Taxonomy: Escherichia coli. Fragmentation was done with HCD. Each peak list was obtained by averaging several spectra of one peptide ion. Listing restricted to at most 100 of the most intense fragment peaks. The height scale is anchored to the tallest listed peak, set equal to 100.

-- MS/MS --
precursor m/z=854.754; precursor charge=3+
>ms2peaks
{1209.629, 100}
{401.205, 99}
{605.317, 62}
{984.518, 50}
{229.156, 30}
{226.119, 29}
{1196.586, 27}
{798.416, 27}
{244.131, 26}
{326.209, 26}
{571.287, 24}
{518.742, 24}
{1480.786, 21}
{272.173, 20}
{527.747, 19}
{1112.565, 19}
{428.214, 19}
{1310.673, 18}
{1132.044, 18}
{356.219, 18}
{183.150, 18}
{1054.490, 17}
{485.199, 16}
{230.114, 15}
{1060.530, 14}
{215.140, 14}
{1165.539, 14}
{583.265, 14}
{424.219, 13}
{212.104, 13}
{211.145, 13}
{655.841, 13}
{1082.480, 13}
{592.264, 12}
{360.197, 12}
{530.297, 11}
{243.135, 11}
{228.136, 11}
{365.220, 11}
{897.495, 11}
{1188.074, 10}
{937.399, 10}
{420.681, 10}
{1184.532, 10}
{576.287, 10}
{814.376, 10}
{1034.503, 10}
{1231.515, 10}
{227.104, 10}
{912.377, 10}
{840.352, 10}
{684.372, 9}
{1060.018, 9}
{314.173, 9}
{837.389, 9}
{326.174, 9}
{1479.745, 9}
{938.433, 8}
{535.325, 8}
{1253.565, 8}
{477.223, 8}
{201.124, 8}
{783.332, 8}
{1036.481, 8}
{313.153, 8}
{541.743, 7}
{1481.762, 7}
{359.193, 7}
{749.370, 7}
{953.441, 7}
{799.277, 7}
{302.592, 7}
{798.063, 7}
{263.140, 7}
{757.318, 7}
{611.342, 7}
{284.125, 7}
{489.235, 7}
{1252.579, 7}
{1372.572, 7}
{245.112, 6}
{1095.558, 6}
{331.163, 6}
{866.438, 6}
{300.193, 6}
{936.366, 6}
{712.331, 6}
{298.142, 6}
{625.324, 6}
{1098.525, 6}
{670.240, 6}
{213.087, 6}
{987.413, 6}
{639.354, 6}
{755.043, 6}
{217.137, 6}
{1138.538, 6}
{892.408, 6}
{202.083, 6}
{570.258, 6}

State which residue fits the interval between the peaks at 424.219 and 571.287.
The match is phenylalanine (F): gap 147.068, residue mass 147.068.

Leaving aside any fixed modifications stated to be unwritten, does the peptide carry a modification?
Yes. To report: glutathionylation on C5.

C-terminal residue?
K, lysine.

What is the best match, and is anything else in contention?
AVPVC[+305.0682]GHLGLTPQSVNIFGGYK - almost certain

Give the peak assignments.
313.153 -> internal-PQS | 424.219 -> y4 | 485.199 -> b7++ | 541.743 -> b8++ | 570.258 -> b9++ | 571.287 -> y5 | 605.317 -> y11++ | 639.354 -> internal-PQSVNI | 655.841 -> y12++ | 684.372 -> y6 | 798.063 -> y20+++ | 798.416 -> y7 | 799.277 -> internal-PVC[+305.0682]GH | 897.495 -> y8 | 912.377 -> internal-PVC[+305.0682]GHL | 984.518 -> y9 | 1054.490 -> a8 | 1082.480 -> b8 | 1095.558 -> y10-NH3 | 1098.525 -> b19++ | 1112.565 -> y10 | 1188.074 -> y20-NH3++ | 1196.586 -> y20++ | 1209.629 -> y11 | 1252.579 -> b10 | 1253.565 -> b10 isotope | 1310.673 -> y12 | 1480.786 -> y14